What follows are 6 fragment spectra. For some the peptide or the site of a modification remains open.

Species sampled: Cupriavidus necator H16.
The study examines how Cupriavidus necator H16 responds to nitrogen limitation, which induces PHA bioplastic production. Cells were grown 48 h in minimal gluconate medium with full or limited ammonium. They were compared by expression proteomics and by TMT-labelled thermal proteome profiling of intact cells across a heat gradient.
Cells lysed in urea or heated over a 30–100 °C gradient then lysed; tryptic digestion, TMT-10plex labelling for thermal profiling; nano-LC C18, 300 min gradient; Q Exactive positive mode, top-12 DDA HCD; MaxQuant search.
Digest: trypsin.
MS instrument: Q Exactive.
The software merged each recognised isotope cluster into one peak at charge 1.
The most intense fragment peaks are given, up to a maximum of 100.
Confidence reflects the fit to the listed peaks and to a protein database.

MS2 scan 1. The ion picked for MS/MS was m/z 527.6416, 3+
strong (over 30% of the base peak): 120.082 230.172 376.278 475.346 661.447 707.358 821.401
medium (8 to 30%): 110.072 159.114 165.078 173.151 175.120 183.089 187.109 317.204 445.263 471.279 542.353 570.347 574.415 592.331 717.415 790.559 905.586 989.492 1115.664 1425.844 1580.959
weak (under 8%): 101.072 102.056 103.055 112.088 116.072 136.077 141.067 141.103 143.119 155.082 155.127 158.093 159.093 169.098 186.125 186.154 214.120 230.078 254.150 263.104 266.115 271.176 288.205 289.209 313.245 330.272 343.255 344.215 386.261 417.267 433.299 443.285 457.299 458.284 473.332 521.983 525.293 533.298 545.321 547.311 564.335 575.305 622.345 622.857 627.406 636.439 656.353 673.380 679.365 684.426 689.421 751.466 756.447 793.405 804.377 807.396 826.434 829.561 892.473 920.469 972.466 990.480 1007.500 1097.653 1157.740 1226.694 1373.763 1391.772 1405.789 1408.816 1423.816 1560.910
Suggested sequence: (+229.16)-SQFDNVSVVK(+229.16)
Match probability: 99%
Mods: a TMT 6/10/11-plex tag on the N-terminus and a TMT 6/10/11-plex tag on K10
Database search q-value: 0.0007
Protein: Pyrimidine/purine nucleoside phosphorylase (ppnP, Q0K784)
Organism: Cupriavidus necator
Interpreted peaks: 101.072 (Q immonium), 120.082 (F immonium), 159.114 (internal VS-CO), 169.098 (internal VS-H2O), 186.125 (internal NV-CO), 187.109 (internal VS), 214.120 (internal NV), 230.078 (internal DN), 230.172 (whole tag), 263.104 (internal FD), 289.209 (a1), 317.204 (b1), 376.278 (y1), 417.267 (a2), 445.263 (b2), 475.346 (y2), 564.335 (a3), 574.415 (y3), 575.305 (b3-NH3), 592.331 (b3), 661.447 (y4), 679.365 (a4), 707.358 (b4), 793.405 (a5), 804.377 (b5-NH3), 821.401 (b5), 892.473 (a6), 920.469 (b6), 989.492 (b7-H2O), 990.480 (b7-NH3), 1007.500 (b7)

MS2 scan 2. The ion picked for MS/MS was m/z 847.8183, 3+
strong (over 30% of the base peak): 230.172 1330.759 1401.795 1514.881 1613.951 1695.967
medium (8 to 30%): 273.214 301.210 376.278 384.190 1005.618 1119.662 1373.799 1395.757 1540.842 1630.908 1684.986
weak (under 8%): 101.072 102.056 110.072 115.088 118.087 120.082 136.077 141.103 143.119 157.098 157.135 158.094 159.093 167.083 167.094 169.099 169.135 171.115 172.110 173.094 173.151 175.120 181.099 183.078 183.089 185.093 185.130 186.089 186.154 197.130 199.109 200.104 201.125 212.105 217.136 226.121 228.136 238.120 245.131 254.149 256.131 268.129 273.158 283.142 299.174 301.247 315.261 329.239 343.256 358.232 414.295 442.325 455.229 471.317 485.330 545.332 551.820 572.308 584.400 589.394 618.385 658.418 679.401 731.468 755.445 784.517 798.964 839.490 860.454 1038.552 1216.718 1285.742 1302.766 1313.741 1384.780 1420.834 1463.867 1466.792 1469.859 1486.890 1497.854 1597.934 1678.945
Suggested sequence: (+229.16)-K(+229.16)FVGDNPNAIVAIATPSAQAV
Match probability: 98%
Mods: a TMT 6/10/11-plex tag on the N-terminus and a TMT 6/10/11-plex tag on K1
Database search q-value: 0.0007
Protein: ABC transporter substrate-binding protein (H16_A1399, Q0KBT6)
Organism: Cupriavidus necator
Peptide ends: one end was not made by the enzyme
Interpreted peaks: 101.072 (Q immonium), 118.087 (y1), 120.082 (F immonium), 157.098 (internal VG), 157.135 (internal AI-CO), 158.094 (internal NA-CO), 167.083 (internal PS-H2O), 171.115 (y2-H2O), 172.110 (internal AQ-CO), 173.094 (internal AT), 181.099 (internal TP-H2O), 185.093 (internal PS), 185.130 (internal AI), 186.089 (internal NA), 199.109 (internal TP), 200.104 (internal AQ), 212.105 (internal NP), 230.172 (whole tag), 238.120 (internal PSA-H2O), 256.131 (internal PSA), 283.142 (internal PNA), 299.174 (y3-H2O), 384.190 (internal PSAQ), 455.229 (internal PSAQA), 551.820 (b6-NH3²⁺), 572.308 (y6), 798.964 (b11-NH3²⁺), 1005.618 (b5), 1119.662 (b6), 1216.718 (b7), 1302.766 (a8), 1313.741 (b8-NH3), 1330.759 (b8), 1373.799 (a9), 1384.780 (b9-NH3), 1401.795 (b9), 1486.890 (a10), 1497.854 (b10-NH3), 1514.881 (b10), 1613.951 (b11), 1684.986 (b12)

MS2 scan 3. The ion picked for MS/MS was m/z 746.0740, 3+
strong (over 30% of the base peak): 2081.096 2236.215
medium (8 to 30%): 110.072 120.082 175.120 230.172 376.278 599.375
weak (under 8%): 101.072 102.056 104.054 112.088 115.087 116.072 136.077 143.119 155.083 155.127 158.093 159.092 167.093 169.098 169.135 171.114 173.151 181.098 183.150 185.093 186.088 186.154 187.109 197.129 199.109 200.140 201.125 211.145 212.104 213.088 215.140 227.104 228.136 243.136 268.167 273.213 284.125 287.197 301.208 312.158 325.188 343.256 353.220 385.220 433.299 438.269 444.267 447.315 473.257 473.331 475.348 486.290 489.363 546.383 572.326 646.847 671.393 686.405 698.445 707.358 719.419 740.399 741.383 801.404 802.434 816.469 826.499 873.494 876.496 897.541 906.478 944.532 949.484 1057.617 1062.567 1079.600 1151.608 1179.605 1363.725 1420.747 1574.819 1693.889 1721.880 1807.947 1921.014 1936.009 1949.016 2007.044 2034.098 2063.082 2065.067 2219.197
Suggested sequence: (+229.16)-AQGLVQAMEIAGPGFINLR with a sodium ion in place of a proton (+21.982 Da); the site is not settled
Match probability: 90%
Protein: Arginine--tRNA ligase (argS, Q0KFB0)
Organism: Cupriavidus necator
Interpreted peaks: 101.072 (Q immonium), 104.054 (M immonium), 112.088 (R-NH3 immonium), 120.082 (F immonium), 158.093 (y1-NH3), 175.120 (y1), 212.104 (internal GPG), 230.172 (whole tag), 273.213 (a1), 301.208 (b1), 385.220 (y3-NH3), 486.290 (b3), 599.375 (b4), 698.445 (b5), 719.419 (y6), 740.399 (precursor-NH3³⁺), 816.469 (y7), 826.499 (b6), 873.494 (y8), 897.541 (b7), 944.532 (y9), 1057.617 (y10), 1151.608 (a9), 1179.605 (b9), 1363.725 (b11), 1420.747 (b12), 1574.819 (b14), 1693.889 (a15), 1721.880 (b15), 1807.947 (y17), 1921.014 (a17), 1936.009 (y18), 1949.016 (b17), 2236.215 (precursor)

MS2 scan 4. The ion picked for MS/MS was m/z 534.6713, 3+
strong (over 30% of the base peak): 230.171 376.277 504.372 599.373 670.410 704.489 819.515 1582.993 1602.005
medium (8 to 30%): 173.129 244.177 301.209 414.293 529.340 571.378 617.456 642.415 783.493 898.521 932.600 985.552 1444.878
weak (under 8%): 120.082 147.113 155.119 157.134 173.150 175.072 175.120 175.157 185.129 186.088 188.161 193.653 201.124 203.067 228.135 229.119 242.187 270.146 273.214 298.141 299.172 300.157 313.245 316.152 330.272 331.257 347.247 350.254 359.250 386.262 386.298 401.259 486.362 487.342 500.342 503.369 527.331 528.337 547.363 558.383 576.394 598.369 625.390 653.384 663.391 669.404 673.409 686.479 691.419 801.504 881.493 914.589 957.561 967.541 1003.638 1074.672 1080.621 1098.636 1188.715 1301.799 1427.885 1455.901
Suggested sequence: no peptide assigned

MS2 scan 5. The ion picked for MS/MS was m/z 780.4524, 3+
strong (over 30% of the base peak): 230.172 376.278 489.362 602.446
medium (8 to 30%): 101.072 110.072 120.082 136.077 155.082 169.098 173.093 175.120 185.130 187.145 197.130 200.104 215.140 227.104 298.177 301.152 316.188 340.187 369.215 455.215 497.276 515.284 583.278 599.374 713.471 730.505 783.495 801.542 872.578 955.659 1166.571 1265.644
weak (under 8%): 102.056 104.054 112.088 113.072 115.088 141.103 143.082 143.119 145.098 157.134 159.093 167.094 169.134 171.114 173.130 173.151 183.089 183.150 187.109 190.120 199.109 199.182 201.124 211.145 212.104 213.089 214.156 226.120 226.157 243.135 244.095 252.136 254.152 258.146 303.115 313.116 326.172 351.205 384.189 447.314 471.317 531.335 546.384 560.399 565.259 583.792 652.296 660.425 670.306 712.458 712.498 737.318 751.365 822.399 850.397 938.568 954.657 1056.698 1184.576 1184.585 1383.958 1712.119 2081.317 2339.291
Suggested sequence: TLTAQPELDQSVALAAQLIK(+229.16)
Match probability: 99%
Mods: a TMT 6/10/11-plex tag on K20
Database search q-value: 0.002
Protein: Insulinase family protein (H16_A0365, Q0KEQ5)
Organism: Cupriavidus necator
Interpreted peaks: 101.072 (Q immonium), 102.056 (E immonium), 115.088 (internal AA-CO), 143.082 (internal AA), 143.119 (internal VA-CO), 145.098 (internal TA-CO), 155.082 (internal TA-H2O), 157.134 (internal AL-CO), 169.098 (internal SV-H2O), 171.114 (internal VA), 173.093 (internal TA), 185.130 (internal AL), 187.109 (internal SV), 187.145 (a2), 197.130 (b2-H2O), 199.109 (internal PE-CO), 200.104 (internal AQ), 215.140 (b2), 226.120 (internal QP), 227.104 (internal PE), 230.172 (whole tag), 243.135 (internal EL), 244.095 (internal DQ), 258.146 (internal SVA), 298.177 (b3-H2O), 301.152 (internal TAQ), 316.188 (b3), 340.187 (internal PEL), 369.215 (b4-H2O), 376.278 (y1), 455.215 (internal PELD), 489.362 (y2), 497.276 (b5-H2O), 515.284 (b5), 583.278 (internal PELDQ), 602.446 (y3), 670.306 (internal PELDQS), 712.498 (y4-H2O), 713.471 (y4-NH3), 730.505 (y4), 801.542 (y5), 872.578 (y6), 1056.698 (y8), 1166.571 (b11-H2O), 1184.576 (b11), 1265.644 (b12-H2O)

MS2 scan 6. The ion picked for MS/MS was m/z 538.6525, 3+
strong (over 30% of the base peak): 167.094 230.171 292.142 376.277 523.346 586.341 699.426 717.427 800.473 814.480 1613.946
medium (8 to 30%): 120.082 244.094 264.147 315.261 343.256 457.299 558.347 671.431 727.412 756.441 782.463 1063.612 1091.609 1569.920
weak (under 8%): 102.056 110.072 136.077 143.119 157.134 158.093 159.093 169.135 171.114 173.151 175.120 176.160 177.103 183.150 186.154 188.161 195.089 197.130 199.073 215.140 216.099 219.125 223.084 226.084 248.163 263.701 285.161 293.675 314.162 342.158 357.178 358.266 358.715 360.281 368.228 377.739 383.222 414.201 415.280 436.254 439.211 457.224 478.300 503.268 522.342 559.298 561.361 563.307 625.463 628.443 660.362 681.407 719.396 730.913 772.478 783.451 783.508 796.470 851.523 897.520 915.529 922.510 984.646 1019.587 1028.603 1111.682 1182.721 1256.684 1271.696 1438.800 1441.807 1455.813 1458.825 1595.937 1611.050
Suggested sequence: (+229.16)-IDQITDLVAQIR
Match probability: 99%
Mods: a TMT 6/10/11-plex tag on the N-terminus
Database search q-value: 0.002
Protein: Thymidylate synthase (thyA, Q0K889)
Organism: Cupriavidus necator
Peptide ends: one end was not made by the enzyme
Interpreted peaks: 158.093 (y1-NH3), 175.120 (y1), 230.171 (whole tag), 315.261 (a1), 343.256 (b1), 357.178 (internal DQI), 558.347 (a3), 586.341 (b3), 671.431 (a4), 699.426 (b4), 772.478 (a5), 782.463 (b5-H2O), 783.451 (b5-NH3), 796.470 (y7-H2O), 800.473 (b5), 814.480 (y7), 897.520 (y8-H2O), 915.529 (y8), 1271.696 (y11), 1613.946 (precursor)